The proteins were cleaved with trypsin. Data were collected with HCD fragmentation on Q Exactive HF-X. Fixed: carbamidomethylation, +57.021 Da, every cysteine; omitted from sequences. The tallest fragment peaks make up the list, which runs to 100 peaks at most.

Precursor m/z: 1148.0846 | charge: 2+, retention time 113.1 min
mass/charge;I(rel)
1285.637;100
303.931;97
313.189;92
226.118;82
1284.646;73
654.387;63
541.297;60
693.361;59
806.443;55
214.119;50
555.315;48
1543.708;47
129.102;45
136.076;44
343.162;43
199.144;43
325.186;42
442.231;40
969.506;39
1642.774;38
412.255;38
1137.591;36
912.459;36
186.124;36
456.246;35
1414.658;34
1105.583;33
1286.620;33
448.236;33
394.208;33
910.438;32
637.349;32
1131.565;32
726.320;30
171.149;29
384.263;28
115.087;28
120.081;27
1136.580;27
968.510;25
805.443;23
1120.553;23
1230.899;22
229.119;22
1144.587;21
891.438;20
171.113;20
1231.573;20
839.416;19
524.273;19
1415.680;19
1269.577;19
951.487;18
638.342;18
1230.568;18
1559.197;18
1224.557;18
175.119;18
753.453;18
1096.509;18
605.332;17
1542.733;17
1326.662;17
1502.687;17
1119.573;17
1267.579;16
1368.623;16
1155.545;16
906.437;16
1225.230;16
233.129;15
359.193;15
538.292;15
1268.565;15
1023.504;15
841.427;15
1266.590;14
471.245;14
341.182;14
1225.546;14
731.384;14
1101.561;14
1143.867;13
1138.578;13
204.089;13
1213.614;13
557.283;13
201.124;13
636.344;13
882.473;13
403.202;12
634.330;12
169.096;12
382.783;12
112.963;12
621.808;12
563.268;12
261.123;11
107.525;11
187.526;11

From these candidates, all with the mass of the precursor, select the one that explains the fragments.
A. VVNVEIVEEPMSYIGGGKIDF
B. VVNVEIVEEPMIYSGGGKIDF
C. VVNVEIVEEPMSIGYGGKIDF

Option A, VVNVEIVEEPMSYIGGGKIDF. Count the b and y ions that match: 14 for A, 11 for B and 12 for C.

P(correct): 0.99
Marked peaks: [(636.344, "y6"), (693.361, "y7"), (806.443, "y8"), (969.506, "y9"), (1284.646, "y12"), (1542.733, "y14"), (199.144, "b2"), (313.189, "b3"), (412.255, "b4"), (541.297, "b5"), (654.387, "b6"), (753.453, "b7"), (1326.662, "b12"), (951.487, "b18++"), (524.273, "b5-NH3"), (637.349, "b6-NH3"), (171.149, "a2"), (384.263, "a4"), (343.162, "internal NVE"), (442.231, "internal VNVE"), (456.246, "internal NVEI"), (471.245, "internal EIVE"), (120.081, "imm(F)"), (136.076, "imm(Y)")]